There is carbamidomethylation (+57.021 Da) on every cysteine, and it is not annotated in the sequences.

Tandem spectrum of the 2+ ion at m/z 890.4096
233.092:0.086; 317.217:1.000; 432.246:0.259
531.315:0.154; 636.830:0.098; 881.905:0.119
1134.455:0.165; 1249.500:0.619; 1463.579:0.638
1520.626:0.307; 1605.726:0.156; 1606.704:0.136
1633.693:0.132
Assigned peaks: none
Potential peptides: none found

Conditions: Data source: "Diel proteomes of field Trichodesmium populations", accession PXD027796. Experimental condition: organism: Trichodesmium; material: colonies of mixed morphology; setting: open ocean surface, subtropical Atlantic; extract: SDS protein extract, tryptic digest. Enzyme used for proteolysis: trypsin. MS/MS acquired on Q Exactive HF.